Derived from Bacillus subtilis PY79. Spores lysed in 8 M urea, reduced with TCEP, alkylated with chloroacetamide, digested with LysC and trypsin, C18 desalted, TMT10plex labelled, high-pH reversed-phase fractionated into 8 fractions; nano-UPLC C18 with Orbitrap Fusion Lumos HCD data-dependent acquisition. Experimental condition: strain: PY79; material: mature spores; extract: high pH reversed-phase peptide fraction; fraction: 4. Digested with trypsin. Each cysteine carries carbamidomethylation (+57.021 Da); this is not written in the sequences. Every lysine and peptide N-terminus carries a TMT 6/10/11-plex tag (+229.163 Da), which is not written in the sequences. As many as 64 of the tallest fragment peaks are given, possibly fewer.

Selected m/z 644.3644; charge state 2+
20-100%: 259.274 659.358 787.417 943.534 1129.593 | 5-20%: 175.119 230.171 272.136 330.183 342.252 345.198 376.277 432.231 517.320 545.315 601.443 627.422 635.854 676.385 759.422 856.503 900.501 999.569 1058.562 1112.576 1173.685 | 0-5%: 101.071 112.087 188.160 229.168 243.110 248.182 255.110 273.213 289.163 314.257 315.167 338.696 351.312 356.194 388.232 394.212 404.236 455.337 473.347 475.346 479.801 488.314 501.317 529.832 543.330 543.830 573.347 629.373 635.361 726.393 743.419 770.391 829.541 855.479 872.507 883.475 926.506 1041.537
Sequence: DSLNQLVNR
Match probability: 0.99
Close rivals: none
Mass error: -0.2 ppm
Matched intensity: 48%
From protein: Surfactin synthase subunit 2 (srfAB, Q04747)
Taxon: Bacillus subtilis
Order not shown by the fragments: none
Explained peaks:
101.071: Q immonium
112.087: R-NH3 immonium
175.119: y1
230.171: intact tag
243.110: int NQ
272.136: y2-NH3
289.163: y2
315.167: int SLN
345.198: b1
356.194: int LNQ
388.232: y3
404.236: a2
432.231: b2
501.317: y4
517.320: a3
545.315: b3
629.373: y5
635.361: parent-H2O++
635.854: parent-NH3++
659.358: b4
726.393: y6-NH3
743.419: y6
759.422: a5
770.391: b5-NH3
787.417: b5
856.503: y7
872.507: a6
883.475: b6-NH3
900.501: b6
926.506: y8-NH3
943.534: y8
999.569: b7